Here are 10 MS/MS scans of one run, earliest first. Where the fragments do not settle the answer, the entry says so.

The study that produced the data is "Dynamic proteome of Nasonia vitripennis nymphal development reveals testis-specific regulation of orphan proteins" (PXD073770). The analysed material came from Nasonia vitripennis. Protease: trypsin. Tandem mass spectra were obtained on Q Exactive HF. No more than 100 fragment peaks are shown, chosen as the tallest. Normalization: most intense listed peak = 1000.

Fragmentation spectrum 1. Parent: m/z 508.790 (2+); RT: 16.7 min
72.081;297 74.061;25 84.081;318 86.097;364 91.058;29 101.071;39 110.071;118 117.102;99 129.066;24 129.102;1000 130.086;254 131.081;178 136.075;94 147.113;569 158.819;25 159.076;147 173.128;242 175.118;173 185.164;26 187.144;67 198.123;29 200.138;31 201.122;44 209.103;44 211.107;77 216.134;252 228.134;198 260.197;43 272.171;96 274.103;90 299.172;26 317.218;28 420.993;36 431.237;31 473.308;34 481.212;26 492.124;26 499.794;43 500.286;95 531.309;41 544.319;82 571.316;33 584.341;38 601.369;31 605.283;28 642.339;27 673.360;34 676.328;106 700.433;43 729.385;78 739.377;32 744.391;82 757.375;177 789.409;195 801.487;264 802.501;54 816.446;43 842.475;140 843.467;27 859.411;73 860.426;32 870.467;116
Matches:
#1 SIERPSSIK (about even, 55%)
Neutral mass: 1015.565 Da
Peak annotations:
  129.10 y1-H2O
  147.11 y1
  86.10 imm(L/I)
  84.08 imm(K-NH3)
  130.09 y1-NH3
  173.13 a2
  757.38 b7
  870.47 b8
  500.29 p-NH3(2+)
  729.39 a7
  201.12 b2
  499.79 p-H2O(2+)
  816.45 y7
  260.20 y2
  531.31 y5
  739.38 b7-H2O
Likely co-fragmented peptide: SADAELQQR (2+), giving b2 159.08, y1 175.12, b3 274.10, y3 431.24, y4 544.32, y5 673.36, y6 744.39

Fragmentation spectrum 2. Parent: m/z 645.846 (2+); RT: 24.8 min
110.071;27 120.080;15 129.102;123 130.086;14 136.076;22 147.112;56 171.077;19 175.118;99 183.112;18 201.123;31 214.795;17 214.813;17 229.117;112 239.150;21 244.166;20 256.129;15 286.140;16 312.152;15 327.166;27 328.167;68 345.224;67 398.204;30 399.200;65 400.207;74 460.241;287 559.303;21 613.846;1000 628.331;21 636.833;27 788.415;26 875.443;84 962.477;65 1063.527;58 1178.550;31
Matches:
#1 KVGMQRSDELK (more likely than not, 70%)
Neutral mass: 1289.677 Da
Peak annotations:
  129.10 y1-H2O
  875.44 y7
  399.20 b4-NH3
  1063.53 y9
  147.11 y1
  636.83 p-H2O(2+)
  130.09 y1-NH3
Likely co-fragmented peptide: IDTSSTQVPSEK (2+), giving b2 229.12, y4 460.24, y7 788.42, y9 962.48, y11 1178.55

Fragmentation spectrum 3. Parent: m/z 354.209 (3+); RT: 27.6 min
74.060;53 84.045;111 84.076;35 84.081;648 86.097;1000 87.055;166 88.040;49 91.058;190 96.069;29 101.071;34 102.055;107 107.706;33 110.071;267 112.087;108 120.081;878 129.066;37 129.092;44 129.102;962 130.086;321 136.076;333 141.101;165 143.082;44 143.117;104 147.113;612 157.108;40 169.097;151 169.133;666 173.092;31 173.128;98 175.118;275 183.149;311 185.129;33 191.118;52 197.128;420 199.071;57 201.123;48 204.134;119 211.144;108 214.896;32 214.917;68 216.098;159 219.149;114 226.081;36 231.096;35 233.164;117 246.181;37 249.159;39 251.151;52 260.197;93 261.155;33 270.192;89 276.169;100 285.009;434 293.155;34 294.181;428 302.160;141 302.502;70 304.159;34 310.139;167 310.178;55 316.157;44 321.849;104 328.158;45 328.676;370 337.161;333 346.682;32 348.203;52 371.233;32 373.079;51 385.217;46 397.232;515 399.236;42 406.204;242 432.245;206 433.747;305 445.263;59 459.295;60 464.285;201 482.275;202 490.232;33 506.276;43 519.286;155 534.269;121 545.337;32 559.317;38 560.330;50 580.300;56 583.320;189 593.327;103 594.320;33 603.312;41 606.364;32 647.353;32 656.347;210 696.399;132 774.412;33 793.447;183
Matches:
#1 APVPLGHEIK (highly likely, 85%)
Backbone bonds with an ion: 6 of 9; Neutral mass: 1059.605 Da
Peak annotations:
  86.10 imm(L/I)
  129.10 y1-H2O
  84.08 imm(K-NH3)
  147.11 y1
  397.23 y7(2+)
  294.18 int. PVP
  130.09 y1-NH3
  110.07 imm(H)
  464.29 int. PVPLG
  583.32 y5
  793.45 y7
  141.10 a2
  169.10 b2
  696.40 y6
  534.27 int. PLGHE
  84.05 imm(E-H2O)
  102.06 imm(E)
  260.20 y2
  74.06 y1(2+)
  348.20 p-H2O(3+)
  647.35 int. PLGHEI
  371.23 y3-H2O

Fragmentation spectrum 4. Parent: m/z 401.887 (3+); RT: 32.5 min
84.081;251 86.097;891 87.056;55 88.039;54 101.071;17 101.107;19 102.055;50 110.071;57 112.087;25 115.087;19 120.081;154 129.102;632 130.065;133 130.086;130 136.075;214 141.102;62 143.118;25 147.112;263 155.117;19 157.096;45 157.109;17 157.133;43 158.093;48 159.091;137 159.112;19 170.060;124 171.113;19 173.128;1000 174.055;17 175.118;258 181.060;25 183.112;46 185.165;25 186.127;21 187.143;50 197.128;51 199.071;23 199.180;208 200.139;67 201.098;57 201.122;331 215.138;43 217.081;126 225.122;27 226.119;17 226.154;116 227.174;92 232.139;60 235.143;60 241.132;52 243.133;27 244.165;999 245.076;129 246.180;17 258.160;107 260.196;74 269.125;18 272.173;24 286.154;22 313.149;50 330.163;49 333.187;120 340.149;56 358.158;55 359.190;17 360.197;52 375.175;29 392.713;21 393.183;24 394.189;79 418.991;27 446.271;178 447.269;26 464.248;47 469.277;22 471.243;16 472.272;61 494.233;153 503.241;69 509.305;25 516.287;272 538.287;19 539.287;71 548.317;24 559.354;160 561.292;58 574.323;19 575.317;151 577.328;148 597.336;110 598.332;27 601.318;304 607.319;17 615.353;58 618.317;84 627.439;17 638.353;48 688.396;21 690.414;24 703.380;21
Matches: no reliable match
Neutral mass: 1202.639 Da

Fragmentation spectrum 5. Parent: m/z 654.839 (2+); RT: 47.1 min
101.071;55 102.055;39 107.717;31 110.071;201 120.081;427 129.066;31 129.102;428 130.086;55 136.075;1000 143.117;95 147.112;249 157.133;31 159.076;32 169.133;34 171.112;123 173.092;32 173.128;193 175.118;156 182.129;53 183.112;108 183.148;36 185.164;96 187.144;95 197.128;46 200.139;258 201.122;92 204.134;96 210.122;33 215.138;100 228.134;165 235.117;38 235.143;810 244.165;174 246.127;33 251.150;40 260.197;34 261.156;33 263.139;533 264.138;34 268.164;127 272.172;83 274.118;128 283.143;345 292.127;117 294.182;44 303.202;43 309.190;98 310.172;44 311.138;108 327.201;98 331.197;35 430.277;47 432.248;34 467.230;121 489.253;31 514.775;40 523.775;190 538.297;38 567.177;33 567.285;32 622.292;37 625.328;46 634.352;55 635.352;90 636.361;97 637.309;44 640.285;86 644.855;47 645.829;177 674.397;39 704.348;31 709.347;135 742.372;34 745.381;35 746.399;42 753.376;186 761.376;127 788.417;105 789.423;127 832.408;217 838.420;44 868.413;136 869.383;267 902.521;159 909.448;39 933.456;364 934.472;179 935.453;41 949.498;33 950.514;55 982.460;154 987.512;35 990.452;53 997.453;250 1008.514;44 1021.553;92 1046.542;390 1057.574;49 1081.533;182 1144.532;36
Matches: unidentified
Neutral mass: 1307.663 Da
Seems to contain ions of: YFEDQSYISR (2+), giving y1 175.12, b2 311.14, y4 538.30, y5 625.33, y7 868.41, y8 997.45, y9 1144.53

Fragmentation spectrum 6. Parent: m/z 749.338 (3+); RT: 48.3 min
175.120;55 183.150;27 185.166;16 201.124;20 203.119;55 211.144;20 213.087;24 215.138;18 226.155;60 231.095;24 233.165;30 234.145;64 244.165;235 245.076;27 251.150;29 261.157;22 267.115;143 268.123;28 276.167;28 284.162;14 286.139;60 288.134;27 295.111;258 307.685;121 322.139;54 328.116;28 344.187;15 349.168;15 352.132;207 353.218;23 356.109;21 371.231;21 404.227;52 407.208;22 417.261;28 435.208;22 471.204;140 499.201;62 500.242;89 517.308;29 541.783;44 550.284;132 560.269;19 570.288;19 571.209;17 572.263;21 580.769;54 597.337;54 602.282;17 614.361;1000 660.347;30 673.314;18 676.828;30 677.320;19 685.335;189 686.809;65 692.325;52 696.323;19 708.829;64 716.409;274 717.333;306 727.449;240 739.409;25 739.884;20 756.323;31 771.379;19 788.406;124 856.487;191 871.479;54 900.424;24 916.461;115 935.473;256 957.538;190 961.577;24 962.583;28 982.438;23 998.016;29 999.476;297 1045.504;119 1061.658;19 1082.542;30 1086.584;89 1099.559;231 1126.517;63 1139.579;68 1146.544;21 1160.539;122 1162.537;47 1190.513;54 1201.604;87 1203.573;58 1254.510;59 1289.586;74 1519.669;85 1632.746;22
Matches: no confident match
Neutral mass: 2244.992 Da
Seems to contain ions of: IFRENQQEDETELPLQTR (3+), giving y1 175.12, b2 261.16, y2 276.17, y3 404.23, b3 417.26, y4 517.31, y5 614.36, b5 660.35, y6 727.45, b6 788.41, y7 856.49, b7 916.46, y8 957.54, b8 1045.50, y9 1086.58, b9 1160.54, y10 1201.60, b12 1519.67, b13 1632.75

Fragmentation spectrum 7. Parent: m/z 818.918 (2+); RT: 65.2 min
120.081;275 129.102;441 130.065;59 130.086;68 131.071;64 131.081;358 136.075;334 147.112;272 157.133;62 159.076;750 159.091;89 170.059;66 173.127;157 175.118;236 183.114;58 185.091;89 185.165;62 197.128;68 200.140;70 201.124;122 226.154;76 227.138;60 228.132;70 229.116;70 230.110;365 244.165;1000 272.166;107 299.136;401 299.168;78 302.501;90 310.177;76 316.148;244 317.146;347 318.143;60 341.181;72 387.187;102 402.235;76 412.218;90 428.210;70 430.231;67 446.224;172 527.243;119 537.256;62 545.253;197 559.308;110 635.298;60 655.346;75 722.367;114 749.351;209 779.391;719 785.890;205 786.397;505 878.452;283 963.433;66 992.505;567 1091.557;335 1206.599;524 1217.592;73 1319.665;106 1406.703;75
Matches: unassigned
Neutral mass: 1635.821 Da
Seems to contain ions of: SAASLDVNVGYLSDPK (2+), giving y1 147.11, b2 159.08, y2 244.17, b4 317.15, b5 430.23, y4 446.22, b6 545.25, y5 559.31, y6 722.37, y7 779.39, y9 992.51, y11 1206.60

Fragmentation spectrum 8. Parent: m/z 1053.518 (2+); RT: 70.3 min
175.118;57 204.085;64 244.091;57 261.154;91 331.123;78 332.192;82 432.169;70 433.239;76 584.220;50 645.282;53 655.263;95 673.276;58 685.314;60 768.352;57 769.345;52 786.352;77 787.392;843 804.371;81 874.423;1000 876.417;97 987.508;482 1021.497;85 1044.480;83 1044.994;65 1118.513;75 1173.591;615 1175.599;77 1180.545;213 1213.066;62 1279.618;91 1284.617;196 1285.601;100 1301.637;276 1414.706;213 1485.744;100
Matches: not identified
Neutral mass: 2105.021 Da

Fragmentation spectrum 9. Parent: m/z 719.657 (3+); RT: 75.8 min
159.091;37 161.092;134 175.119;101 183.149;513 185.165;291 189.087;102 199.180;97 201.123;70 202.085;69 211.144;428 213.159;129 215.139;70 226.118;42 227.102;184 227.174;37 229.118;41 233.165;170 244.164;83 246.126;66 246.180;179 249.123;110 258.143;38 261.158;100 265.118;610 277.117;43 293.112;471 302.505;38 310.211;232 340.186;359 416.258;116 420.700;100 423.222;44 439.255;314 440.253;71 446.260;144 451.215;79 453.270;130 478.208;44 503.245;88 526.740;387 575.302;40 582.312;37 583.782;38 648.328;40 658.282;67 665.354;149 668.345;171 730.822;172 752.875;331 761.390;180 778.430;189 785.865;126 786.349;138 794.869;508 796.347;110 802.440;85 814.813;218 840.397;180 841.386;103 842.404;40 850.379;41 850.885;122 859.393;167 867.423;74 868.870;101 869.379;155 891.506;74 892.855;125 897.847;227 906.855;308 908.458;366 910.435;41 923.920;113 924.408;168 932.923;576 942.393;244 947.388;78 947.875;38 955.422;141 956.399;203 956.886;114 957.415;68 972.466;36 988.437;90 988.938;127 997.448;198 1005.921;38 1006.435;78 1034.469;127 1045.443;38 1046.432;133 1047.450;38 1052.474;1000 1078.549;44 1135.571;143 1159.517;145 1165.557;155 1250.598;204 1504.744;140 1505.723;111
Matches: unidentified
Neutral mass: 2155.949 Da
Seems to contain ions of: IVPIVEPEILPDGDHDLQR (3+), giving y1 175.12, b2 213.16, b3 310.21, y3 416.26, y5 668.35, y7 840.40, y8 955.42, y9 1052.47, y10 1165.56, y13 1504.74

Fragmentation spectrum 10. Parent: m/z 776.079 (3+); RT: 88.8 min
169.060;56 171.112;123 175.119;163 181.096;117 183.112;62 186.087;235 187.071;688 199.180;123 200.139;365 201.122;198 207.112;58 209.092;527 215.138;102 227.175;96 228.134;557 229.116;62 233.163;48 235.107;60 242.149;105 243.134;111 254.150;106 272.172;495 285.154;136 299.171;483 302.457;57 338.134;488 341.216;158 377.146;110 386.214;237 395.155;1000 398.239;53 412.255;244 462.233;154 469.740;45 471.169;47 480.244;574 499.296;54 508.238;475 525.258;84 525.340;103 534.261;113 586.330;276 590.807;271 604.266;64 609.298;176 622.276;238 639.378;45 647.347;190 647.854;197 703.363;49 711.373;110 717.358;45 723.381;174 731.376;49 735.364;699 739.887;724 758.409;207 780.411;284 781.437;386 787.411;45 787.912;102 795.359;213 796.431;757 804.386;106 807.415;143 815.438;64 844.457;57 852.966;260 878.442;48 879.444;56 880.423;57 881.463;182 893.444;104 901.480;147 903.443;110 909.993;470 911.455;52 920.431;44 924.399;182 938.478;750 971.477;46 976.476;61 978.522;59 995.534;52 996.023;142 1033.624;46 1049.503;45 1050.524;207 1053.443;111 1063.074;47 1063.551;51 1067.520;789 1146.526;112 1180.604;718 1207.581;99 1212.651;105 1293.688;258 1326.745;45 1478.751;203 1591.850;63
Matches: unknown
Neutral mass: 2325.215 Da